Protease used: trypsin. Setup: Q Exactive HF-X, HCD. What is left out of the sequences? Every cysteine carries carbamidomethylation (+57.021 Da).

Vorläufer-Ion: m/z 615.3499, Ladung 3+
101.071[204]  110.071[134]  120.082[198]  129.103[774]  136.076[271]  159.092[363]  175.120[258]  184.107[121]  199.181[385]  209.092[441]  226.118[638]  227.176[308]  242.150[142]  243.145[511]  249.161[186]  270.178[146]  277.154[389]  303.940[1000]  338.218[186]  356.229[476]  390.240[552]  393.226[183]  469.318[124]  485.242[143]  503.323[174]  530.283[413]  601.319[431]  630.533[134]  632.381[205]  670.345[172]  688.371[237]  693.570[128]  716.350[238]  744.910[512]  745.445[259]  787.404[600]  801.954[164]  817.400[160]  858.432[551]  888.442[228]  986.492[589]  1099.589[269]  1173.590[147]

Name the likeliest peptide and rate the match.
NKILYLIQAWAHAFR (secure)

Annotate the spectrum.
175.120 = y1, 393.226 = y3, 530.283 = y4, 601.319 = y5, 787.404 = y6, 858.432 = y7, 986.492 = y8, 1099.589 = y9, 688.371 = y11(2+), 744.910 = y12(2+), 243.145 = b2, 356.229 = b3, 469.318 = b4, 632.381 = b5, 485.242 = y8-NH3(2+), 226.118 = b2-NH3, 338.218 = b3-H2O, 199.181 = int IL-CO, 227.176 = int IL, 242.150 = int IQ, 249.161 = int LY-CO, 277.154 = int LY, 390.240 = int ILY, 503.323 = int ILYL, 101.071 = immonium Q, 110.071 = immonium H, 120.082 = immonium F, 136.076 = immonium Y, 159.092 = immonium W

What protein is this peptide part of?
Hepatocyte growth factor-regulated tyrosine kinase substrate (Hgs, Q99LI8), residues 106 to 120.